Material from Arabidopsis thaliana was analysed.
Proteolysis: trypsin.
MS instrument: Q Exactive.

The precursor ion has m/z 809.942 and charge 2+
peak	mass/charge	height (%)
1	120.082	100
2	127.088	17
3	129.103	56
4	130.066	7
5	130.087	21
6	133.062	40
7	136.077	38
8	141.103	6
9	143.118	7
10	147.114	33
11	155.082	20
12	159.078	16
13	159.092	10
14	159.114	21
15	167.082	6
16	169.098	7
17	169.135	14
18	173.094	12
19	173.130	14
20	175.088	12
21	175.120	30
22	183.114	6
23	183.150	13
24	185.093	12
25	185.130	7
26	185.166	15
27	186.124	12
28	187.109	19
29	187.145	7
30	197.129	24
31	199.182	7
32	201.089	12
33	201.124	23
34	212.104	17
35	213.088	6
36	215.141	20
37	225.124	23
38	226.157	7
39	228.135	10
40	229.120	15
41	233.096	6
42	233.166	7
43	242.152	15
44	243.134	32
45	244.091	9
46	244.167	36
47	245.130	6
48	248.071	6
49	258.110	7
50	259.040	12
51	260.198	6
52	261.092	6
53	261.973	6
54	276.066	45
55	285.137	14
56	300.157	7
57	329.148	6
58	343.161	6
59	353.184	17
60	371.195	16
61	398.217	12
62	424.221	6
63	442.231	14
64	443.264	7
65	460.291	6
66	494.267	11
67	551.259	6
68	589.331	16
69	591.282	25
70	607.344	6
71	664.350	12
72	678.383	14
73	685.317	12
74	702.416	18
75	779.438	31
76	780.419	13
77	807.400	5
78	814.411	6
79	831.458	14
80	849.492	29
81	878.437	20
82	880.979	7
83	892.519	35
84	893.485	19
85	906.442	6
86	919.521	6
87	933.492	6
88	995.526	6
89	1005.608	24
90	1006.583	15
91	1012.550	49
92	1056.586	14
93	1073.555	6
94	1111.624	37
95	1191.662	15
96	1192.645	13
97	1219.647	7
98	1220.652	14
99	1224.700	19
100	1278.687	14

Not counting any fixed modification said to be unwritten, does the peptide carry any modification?
No, none.

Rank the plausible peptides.
SVGPSGEILTALEAFK
Estimated confidence: near certain, 99%

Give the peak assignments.
y(1) +K = 147.114; y(4) +EAF = 494.267; y(5) +L = 607.344; y(6) +A = 678.383; y(7) +T = 779.438; y(8) +L = 892.519; y(9) +I = 1005.608; y(11) +GE = 1191.662; y(12) +S = 1278.687; b(2) +SV = 187.109; b(11) = 1012.550; y(1)-H2O = 129.103; y(1)-NH3 = 130.087; y(5)-H2O = 589.331; b(2)-H2O = 169.098; a(2) = 159.114; internal GEI = 300.157; immonium F = 120.082

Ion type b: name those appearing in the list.
b2 and b11.

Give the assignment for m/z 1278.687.
mz=1278.687; ion=y(12); description=the last 12 residues (SGEILTALEAFK), charge 1+

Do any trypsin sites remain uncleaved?
No.

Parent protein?
Phenylalanine ammonia-lyase 3 (PAL3, P45725), residues 213 to 228 (other genes whose proteins hold it: 2).